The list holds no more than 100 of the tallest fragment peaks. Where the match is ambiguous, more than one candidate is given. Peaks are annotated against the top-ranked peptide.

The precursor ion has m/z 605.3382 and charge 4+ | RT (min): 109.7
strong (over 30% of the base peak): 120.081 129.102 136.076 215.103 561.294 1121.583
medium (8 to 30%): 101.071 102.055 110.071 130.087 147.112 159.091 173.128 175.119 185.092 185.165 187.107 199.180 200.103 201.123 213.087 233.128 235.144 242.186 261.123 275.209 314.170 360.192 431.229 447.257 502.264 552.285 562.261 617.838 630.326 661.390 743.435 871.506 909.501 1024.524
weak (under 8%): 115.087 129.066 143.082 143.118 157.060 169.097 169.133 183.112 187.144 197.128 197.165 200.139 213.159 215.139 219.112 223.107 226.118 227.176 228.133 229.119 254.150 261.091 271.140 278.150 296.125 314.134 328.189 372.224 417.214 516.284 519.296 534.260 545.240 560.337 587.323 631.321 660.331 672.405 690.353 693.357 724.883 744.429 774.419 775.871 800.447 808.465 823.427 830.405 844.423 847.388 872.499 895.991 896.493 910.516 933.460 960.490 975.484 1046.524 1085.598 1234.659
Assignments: 101.07 immonium Q, 115.09 internal AA-CO, 120.08 immonium F, 129.10 y1-H2O, 130.09 y1-NH3, 136.08 immonium Y, 143.08 internal AA, 147.11 y1, 185.09 internal PD-CO, 185.17 internal VL-CO, 187.11 y3-NH3 2+, 187.14 internal TL-CO, 197.13 internal TL-H2O, 200.10 internal AQ, 200.14 internal QV-CO, 213.09 internal PD, 213.16 internal VL, 215.10 internal VD, 215.14 internal TL, 228.13 internal QV, 233.13 internal PY-CO, 242.19 b2, 261.12 internal PY, 271.14 internal AAQ, 275.21 y2, 296.13 internal PDT-H2O, 314.13 internal PDT, 314.17 internal VDV, 328.19 b6-NH3 2+, 360.19 internal PYV, 372.22 b7 2+, 431.23 internal PYVA, 447.26 y4, 502.26 internal PYVAA, 552.29 y10-H2O 2+, 560.34 y5, 561.29 y10 2+, 617.84 y11 2+, 630.33 internal PYVAAQ, 661.39 y6, 672.41 b6, 724.88 y13 2+, 743.44 b7, 774.42 y14 2+, 808.47 y7, 871.51 b8, 909.50 y8, 1024.52 y9, 1085.60 b10, 1121.58 y10, 1234.66 y11
Proposed peptide: LKPYVAAQVDVLPDTFTLGDKK
Estimated probability: 0.99
Other candidates: -
Modified residues: none
Chemical formula: C112H180N26O33
Calculated mass: 2417.3206 Da
Matched intensity: 71%
Backbone bonds with an ion: 16 of 21

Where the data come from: The origin of the sample is Mus musculus. Recorded for this sample: genotype: wild type; material: forebrain; extract: integral membrane fraction (carbonate-extracted); time: adult. The digesting enzyme was trypsin.